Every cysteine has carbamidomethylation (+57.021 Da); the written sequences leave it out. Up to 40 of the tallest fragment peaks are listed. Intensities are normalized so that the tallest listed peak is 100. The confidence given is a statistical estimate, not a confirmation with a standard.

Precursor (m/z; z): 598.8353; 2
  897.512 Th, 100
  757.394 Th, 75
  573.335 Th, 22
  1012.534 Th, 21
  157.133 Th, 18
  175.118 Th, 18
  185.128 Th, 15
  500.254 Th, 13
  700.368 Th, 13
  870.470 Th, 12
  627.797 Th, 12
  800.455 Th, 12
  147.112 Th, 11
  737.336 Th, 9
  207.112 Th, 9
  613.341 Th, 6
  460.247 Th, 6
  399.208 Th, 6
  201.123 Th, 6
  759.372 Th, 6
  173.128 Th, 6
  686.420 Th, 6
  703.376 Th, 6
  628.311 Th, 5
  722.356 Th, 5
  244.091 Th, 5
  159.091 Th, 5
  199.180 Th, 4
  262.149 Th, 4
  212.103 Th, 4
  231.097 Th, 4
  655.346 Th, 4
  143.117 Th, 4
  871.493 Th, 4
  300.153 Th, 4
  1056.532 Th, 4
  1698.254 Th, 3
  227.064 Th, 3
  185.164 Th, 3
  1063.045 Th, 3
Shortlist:
1. LADPNLLEVGR - 99%
Modified residues: none
Formula: C52H89N15O17
Monoisotopic mass: 1195.6561 Da
Mass error: -0.0 ppm
Explained intensity: 48%
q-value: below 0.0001
From protein: Semaphorin-5A (SEMA5A, Q13591)
Residues: 737-747
Neutral mass: 1195.656 Da
Order not shown by the fragments: L1-A2, E8-G10
Peak labels: 897.512 y8; 573.335 y5; 1012.534 y9; 157.133 a2; 175.118 y1; 185.128 b2; 800.455 y7; 460.247 y4; 686.420 y6; 212.103 internal PN; 300.153 b3

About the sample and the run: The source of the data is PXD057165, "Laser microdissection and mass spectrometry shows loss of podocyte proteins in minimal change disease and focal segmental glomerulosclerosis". The sample was obtained from Homo sapiens. FFPE kidney sections on PEN slides, deparaffinized; glomeruli laser-microdissected; proteins extracted by heating at 98°C in Tris/zwittergent, reduced with TCEP, alkylated with iodoacetamide, digested with trypsin/LysC; label-free LC-MS/MS on Q Exactive. Peptides were produced with trypsin as the protease. MS instrument: Q Exactive.